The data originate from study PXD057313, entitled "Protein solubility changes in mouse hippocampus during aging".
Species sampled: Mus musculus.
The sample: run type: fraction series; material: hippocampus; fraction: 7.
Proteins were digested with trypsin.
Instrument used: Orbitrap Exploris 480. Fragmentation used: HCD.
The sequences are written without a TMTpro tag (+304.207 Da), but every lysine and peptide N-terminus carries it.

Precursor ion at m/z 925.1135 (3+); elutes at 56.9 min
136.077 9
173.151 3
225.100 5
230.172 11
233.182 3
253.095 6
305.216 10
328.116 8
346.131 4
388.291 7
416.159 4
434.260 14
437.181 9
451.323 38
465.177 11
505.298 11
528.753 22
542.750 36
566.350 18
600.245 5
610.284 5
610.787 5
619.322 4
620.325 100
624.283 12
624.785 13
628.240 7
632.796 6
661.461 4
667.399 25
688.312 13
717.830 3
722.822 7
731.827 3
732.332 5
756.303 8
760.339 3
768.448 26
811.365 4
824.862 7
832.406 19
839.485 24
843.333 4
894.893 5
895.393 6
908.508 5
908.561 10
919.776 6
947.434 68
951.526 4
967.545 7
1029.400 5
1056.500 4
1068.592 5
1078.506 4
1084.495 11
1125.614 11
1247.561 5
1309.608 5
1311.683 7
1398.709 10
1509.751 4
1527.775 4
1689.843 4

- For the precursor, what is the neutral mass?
  Applying (m/z − 1.00728) × 3 yields 2772.319 Da.

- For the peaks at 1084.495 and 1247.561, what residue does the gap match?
  Difference 163.066, in line with tyrosine (Y) (residue mass 163.063).

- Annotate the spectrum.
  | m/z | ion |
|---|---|
| 451.323 | y1 +K |
| 566.350 | y2 +D |
| 667.399 | y3 +T |
| 768.448 | y4 +T |
| 839.485 | y5 +A |
| 967.545 | y6 +Q |
| 1068.592 | y7 +T |
| 1125.614 | y8 +G |
| 1311.683 | y10 +GE |
| 1398.709 | y11 +S |
| 1689.843 | y13 +YQ |
| 434.260 | b1 +E |
| 505.298 | b2 +A |
| 620.325 | b3 +D |
| 832.406 | b5 +PD |
| 947.434 | b6 +D |
| 1084.495 | b7 +H |
| 542.750 | b7++ |
| 1247.561 | b8 +Y |
| 624.283 | b8++ |
| 688.312 | b9++ +Q |
| 731.827 | b10++ +S |
| 760.339 | b11++ +G |
| 824.862 | b12++ +E |
| 619.322 | y9-NH3++ |
| 1509.751 | y12-NH3 |
| 722.822 | b10-H2O++ |
| 894.893 | b14-H2O++ |
| 1056.500 | a7 |
| 225.100 | internal-DH-CO |
| 253.095 | internal-DH |
| 328.116 | internal-DPD |
| 416.159 | internal-DHY |
| 465.177 | internal-PDDH |
| 628.240 | internal-PDDHY |
| 756.303 | internal-PDDHYQ |
| 136.077 | Imm-Y |
| 305.216 | tag ion |
| 624.785 | b8++ isotope |
| 732.332 | b10++ isotope |
| 895.393 | b14-H2O++ isotope |

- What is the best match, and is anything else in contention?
  EADPDDHYQSGEGTQATTDK
P(correct): 99%
Also possible: none found

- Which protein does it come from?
  Inositol 1,4,5-trisphosphate-gated calcium channel ITPR1 (Itpr1, P11881), residues 1932 to 1951.

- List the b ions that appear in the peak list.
  b1, b2, b3, b5, b6, b7, b8, b9, b10, b11 and b12.

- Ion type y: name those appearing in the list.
  y1, y2, y3, y4, y5, y6, y7, y8, y10, y11 and y13.

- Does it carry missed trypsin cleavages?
  Zero missed sites.